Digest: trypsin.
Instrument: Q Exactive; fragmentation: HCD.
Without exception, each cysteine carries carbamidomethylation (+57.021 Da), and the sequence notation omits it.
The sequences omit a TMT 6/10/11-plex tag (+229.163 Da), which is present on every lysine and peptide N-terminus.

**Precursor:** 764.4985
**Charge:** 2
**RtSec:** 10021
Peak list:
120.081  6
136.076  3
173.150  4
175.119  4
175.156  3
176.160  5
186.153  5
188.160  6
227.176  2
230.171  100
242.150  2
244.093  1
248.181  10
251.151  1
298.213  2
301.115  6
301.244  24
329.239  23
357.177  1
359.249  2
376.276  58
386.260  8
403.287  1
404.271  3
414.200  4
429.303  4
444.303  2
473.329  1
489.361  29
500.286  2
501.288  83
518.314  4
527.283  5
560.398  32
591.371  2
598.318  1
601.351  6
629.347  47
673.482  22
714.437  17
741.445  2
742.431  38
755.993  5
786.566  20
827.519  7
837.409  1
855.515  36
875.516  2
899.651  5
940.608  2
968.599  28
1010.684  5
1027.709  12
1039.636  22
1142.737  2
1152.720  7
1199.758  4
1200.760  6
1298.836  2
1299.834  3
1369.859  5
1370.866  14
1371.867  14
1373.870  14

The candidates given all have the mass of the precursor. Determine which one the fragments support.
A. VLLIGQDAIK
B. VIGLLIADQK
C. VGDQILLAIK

VGDQILLAIK, listed as C. The matched b and y ions number 8 for A, 4 for B and 18 for C.

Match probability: 99%
Fragment ions:
ion	m/z
int. IL	227.176
tag ion	230.171
int. QI	242.150
int. DQ	244.093
int. LLA	298.213
int. GDQ	301.115
a1+	301.244
b1+	329.239
int. DQI	357.177
y1-NH3+	359.249
y1+	376.276
b2+	386.260
int. GDQI	414.200
y2+	489.361
b3+	501.288
y3+	560.398
y9-H2O++	591.371
a4+	601.351
b4+	629.347
y4+	673.482
a5+	714.437
b5+	742.431
y5+	786.566
a6+	827.519
b6+	855.515
y6+	899.651
a7+	940.608
b7+	968.599
y7-NH3+	1010.684
y7+	1027.709
b8+	1039.636
y8+	1142.737
b9+	1152.720
y9+	1199.758
y9+ isotope	1200.760